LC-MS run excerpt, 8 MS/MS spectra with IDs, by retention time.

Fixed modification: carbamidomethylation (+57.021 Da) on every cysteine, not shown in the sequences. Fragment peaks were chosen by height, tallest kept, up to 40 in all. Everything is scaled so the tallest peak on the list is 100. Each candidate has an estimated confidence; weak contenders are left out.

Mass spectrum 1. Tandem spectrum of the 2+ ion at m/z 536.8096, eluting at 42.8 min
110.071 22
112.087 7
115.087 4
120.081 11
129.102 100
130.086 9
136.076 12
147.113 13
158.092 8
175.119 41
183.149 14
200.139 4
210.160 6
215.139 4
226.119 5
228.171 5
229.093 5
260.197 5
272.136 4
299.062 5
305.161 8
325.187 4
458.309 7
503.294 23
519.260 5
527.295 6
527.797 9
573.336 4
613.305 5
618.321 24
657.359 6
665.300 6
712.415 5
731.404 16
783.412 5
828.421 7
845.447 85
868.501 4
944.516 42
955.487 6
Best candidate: KVNIDTNIR (confidence 0.99)
Fragment matches:
ion	m/z
y7	845.447
y8	944.516
y1	175.119
y5	618.321
y4	503.294
y6	731.404
y1-NH3	158.092
y7-NH3	828.421
imm. R-NH3	112.087
b2-H2O	210.160
b2	228.171
b3-NH3	325.187

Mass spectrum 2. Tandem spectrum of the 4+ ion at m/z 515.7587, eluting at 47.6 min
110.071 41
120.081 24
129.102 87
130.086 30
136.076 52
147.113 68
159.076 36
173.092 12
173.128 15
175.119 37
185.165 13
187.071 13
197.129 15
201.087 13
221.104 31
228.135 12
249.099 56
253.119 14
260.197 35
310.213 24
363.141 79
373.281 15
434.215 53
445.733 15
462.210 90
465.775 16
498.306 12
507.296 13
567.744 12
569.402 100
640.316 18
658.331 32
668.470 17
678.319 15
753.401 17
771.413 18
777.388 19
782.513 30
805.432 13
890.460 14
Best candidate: N[Deamidated]AEGKDDVQLVHIQEAHR (confidence 0.85); none of these (confidence 0.15)
Fragment matches:
ion	m/z
imm. H	110.071
y1	175.119
a2	159.076
y5	640.316
y6	753.401
y7^2	445.733
y7	890.460
b2	187.071

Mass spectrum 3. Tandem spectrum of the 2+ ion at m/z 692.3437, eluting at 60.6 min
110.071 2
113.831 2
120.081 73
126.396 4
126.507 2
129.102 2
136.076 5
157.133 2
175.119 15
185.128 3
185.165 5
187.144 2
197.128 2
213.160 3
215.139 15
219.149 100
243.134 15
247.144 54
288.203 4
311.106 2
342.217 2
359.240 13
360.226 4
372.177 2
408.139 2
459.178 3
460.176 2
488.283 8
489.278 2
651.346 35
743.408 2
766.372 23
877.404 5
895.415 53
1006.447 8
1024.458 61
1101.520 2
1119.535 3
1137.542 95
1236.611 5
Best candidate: FVLEEDYEAIR (confidence 0.99)
Fragment matches:
ion	m/z
a2	219.149
y9	1137.542
imm. F	120.081
y8	1024.458
b2	247.144
y7	895.415
y5	651.346
y6	766.372
internal-LE	243.134
y1	175.119
internal-LE-CO	215.139
y3	359.240
y8-H2O	1006.447
y4	488.283
y7-H2O	877.404
y10	1236.611
imm. Y	136.076
internal-VL-CO	185.165
b3	360.226
y2	288.203
internal-VL	213.160
internal-AI	185.128
y9-H2O	1119.535
b3-H2O	342.217
internal-LEE	372.177
internal-EDY	408.139
internal-AI-CO	157.133

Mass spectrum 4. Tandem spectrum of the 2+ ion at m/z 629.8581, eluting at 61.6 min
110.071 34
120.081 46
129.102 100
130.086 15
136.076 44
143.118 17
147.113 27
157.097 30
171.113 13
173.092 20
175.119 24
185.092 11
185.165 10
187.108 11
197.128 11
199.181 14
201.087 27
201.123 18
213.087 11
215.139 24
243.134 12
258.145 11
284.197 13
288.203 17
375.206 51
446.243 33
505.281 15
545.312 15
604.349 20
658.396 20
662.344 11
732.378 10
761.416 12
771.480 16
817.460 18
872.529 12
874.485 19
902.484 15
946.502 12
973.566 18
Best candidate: GVETTLLVAPMK (confidence 0.99)
Fragment matches:
ion	m/z
a2	129.102
y3	375.206
y4	446.243
b2	157.097
y1	147.113
internal-TL	215.139
y6	658.396
internal-VA-CO	143.118
y7	771.480
y1-NH3	130.086
y5	545.312
internal-VA	171.113
internal-LVA	284.197
y8	872.529
a3	258.145
internal-TL-H2O	197.128

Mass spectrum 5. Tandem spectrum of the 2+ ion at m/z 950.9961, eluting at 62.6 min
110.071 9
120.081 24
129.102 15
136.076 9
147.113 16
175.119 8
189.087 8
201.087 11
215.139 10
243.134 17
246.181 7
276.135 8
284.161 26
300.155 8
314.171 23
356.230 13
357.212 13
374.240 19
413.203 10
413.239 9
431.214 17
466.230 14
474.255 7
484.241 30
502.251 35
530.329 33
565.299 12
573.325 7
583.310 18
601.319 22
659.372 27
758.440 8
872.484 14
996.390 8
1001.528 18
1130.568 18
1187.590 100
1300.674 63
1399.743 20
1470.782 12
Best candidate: STLEAVLGEENVEGVQVK (confidence 0.99)
Fragment matches:
ion	m/z
y11	1187.590
y12	1300.674
b5	502.251
y5	530.329
b5-H2O	484.241
y6	659.372
b3-H2O	284.161
internal-LEA	314.171
b6	601.319
y13	1399.743
y3	374.240
y9	1001.528
y10	1130.568
b6-H2O	583.310
b4	431.214
internal-LE	243.134
y1	147.113
y1-H2O	129.102
y8	872.484
y3-NH3	357.212
y3-H2O	356.230
y14	1470.782
internal-EA	201.087
b4-H2O	413.203
internal-TL	215.139
internal-LEAV	413.239
b2	189.087
y7	758.440
internal-EAV	300.155
a5	474.255
y2	246.181
a6	573.325

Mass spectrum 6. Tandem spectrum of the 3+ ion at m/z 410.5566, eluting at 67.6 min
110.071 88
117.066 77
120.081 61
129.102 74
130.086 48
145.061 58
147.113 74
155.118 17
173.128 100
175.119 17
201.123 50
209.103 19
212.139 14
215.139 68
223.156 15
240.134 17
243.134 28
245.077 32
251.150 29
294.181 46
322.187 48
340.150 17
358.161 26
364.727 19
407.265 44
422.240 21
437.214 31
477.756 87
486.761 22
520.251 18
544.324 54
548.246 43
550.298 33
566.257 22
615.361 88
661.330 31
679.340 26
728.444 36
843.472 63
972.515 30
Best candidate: GSLEDLAHLFK (confidence 0.99)
Fragment matches:
ion	m/z
internal-SL-CO	173.128
imm. H	110.071
y5	615.361
y8-H2O^2	477.756
a2	117.066
y1	147.113
y1-H2O	129.102
internal-LE-CO	215.139
y7	843.472
imm. F	120.081
b2	145.061
y4	544.324
internal-SL	201.123
internal-LAH	322.187
y1-NH3	130.086
y2	294.181
y3	407.265
y6	728.444
internal-ED	245.077
internal-DLAH	437.214
y8	972.515
internal-HL	251.150
internal-LE	243.134
internal-LED	358.161
y8^2	486.761
y7^2	422.240
y6^2	364.727
internal-AH	209.103
b3-H2O	240.134
internal-LED-H2O	340.150
internal-HL-CO	223.156

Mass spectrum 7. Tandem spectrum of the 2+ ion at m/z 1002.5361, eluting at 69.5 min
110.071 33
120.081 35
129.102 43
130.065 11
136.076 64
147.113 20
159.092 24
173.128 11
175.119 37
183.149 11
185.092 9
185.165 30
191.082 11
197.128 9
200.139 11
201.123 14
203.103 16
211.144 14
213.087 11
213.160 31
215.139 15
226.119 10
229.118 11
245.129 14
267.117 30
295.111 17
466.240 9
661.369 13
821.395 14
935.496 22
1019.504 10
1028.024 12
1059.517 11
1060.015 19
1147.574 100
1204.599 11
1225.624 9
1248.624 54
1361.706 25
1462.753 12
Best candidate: VILDTTLTPDLINEGYAR (confidence 0.90)
Fragment matches:
ion	m/z
y10	1147.574
imm. Y	136.076
y11	1248.624
y1	175.119
b2	213.160
a2	185.165
y12	1361.706
y8	935.496
internal-TT	203.103
internal-TL	215.139
internal-LD-CO	201.123
y13	1462.753
internal-LD	229.118
internal-PD	213.087
internal-PD-CO	185.092
internal-TL-H2O	197.128
y4	466.240

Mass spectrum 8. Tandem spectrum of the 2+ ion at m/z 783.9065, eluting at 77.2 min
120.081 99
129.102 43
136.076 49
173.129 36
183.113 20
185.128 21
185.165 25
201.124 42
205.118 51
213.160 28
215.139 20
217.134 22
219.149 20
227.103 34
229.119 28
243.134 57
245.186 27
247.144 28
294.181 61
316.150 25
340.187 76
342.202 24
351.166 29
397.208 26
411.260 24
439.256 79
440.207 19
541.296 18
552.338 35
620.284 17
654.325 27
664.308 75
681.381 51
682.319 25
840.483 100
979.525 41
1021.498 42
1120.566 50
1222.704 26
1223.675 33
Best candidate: GTGYFGVPELVIEVS (confidence 0.90)
Fragment matches:
ion	m/z
imm. F	120.081
internal-VPEL	439.256
internal-PEL	340.187
b7-H2O	664.308
y2	205.118
internal-PELVIE	681.381
b11	1120.566
imm. Y	136.076
b10	1021.498
internal-PELVI	552.338
a7	654.325
b7	682.319
y3-H2O	316.150
internal-ELV	342.202

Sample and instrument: Digestion was done with trypsin. MS instrument: Orbitrap Exploris 480 | fragmentation: HCD.